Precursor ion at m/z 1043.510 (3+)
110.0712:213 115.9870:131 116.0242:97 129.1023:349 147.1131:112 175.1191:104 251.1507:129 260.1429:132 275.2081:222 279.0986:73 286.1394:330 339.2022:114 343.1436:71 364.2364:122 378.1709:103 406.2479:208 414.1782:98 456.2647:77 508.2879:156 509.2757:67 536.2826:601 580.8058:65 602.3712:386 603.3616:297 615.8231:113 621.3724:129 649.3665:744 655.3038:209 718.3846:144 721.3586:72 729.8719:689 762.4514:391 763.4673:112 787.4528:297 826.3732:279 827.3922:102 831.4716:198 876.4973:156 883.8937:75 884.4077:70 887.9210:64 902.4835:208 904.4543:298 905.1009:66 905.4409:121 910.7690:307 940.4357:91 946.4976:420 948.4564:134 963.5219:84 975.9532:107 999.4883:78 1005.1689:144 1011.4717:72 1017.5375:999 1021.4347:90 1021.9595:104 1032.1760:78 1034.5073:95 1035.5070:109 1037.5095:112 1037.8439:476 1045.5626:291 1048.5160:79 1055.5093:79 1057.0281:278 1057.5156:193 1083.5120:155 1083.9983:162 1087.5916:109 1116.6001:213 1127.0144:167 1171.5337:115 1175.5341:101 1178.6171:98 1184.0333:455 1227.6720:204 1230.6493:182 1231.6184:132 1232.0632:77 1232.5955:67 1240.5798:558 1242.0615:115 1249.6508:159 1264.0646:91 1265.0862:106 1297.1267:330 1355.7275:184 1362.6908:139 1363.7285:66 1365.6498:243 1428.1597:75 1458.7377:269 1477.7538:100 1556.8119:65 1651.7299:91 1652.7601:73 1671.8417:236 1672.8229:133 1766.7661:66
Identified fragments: 649.3665 [b6], 536.2826 [b5], 1240.5798 [y25²⁺], 1037.8439 [precursor-NH3³⁺], 1184.0333 [y24²⁺], 946.4976 [b9-NH3], 762.4514 [b7], 602.3712 [y5], 129.1023 [y1-H2O], 1297.1267 [y26²⁺], 286.1394 [b3], 787.4528 [y7], 826.3732 [y16²⁺], 1365.6498 [y27²⁺], 275.2081 [y2], 110.0712 [immonium H], 406.2479 [y3], 902.4835 [y8], 1127.0144 [y23²⁺], 1249.6508 [b13], 876.4973 [b8], 508.2879 [a5], 1083.5120 [y22²⁺], 1005.1689 [y30³⁺], 948.4564 [y28³⁺], 260.1429 [internal MK], 251.1507 [internal IH], 621.3724 [a6], 364.2364 [internal IIH], 1171.5337 [b24²⁺], 147.1131 [y1], 1037.5095 [precursor-H2O³⁺], 1087.5916 [y10], 975.9532 [y19²⁺], 1175.5341 [y24-NH3²⁺], 1477.7538 [b15], 1178.6171 [b12], 940.4357 [y18²⁺], 1264.0646 [b26²⁺], 1651.7299 [y16], 963.5219 [b9], 1232.0632 [y25-NH3²⁺], 456.2647 [internal PVMK], 883.8937 [y17²⁺], 1011.4717 [y20²⁺], 884.4077 [b18-NH3²⁺], 1766.7661 [y17], 580.8058 [b12-H2O²⁺]
Sequence: DGIIHLINSGSAALDGCM(ox)ACT(-h2o)GKDGQPVMKK [45%]
Precursor neutral mass: 3127.508 Da

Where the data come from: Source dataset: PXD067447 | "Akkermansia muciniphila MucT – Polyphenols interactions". Sampled organism(s): Akkermansia muciniphila ATCC BAA-835. Proteolysis: trypsin. Fragmentation was carried out by HCD, with Orbitrap Exploris 480 as the instrument.